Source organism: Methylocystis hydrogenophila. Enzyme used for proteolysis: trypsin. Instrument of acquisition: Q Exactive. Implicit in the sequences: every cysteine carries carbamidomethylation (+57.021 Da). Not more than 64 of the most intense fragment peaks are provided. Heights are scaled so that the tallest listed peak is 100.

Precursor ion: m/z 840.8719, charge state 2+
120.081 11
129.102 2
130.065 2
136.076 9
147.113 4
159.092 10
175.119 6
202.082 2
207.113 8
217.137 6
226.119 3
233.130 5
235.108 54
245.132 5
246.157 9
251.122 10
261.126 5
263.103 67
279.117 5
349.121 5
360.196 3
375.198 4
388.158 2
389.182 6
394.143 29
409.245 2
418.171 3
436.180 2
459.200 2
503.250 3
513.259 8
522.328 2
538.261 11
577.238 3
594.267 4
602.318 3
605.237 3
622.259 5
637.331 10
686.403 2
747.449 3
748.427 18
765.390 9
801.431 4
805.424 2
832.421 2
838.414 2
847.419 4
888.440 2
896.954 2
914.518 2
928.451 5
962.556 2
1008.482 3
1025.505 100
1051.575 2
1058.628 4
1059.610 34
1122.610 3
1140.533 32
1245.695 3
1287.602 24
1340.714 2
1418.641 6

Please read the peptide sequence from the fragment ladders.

The uncharged mass of the precursor at m/z 840.8719 (2+) is 1679.729 Da.

y series, reading in from the C-terminus, initial value water plus a proton (19.018):
y1 175.119: +156.101 = R
y2 246.157: +71.038 = A
y3 375.198: +129.041 = E
y4 538.261: +163.063 = Y
y5 637.331: +99.070 = V
y6 765.390: +128.059 = Q
y7 928.451: +163.061 = Y
y8 1025.505: +97.054 = P
y9 1140.533: +115.028 = D
y10 1287.602: +147.069 = F
y11 1418.641: +131.039 = M
How far from the last y ion to MH+? 262.10 = possibly D + F, or M + M (order not shown)

Series: b; read from: N-terminus; start: a proton (1.007):
b2 263.103: +262.096 = possibly D + F, or M + M (order not shown)
b3 394.143: +131.040 = M

That gives [gap 262.096]MFDPYQVYEAR; these steps do not settle the rest.

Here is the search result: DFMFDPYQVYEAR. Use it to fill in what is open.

262.096 = DF (calculated 262.095)
Whole peptide: calculated 1679.729 Da, measured 1679.729.

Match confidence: confident
Assignments: 120.081 is imm. F; 136.076 is imm. Y; 175.119 is y1; 233.130 is int PY-CO; 235.108 is a2; 246.157 is y2; 251.122 is int FM-CO; 261.126 is int PY; 263.103 is b2; 279.117 is int FM; 375.198 is y3; 389.182 is int PYQ; 394.143 is b3; 513.259 is y8²⁺; 538.261 is y4; 637.331 is y5; 765.390 is y6; 928.451 is y7; 1008.482 is y8-NH3; 1025.505 is y8; 1140.533 is y9; 1287.602 is y10; 1418.641 is y11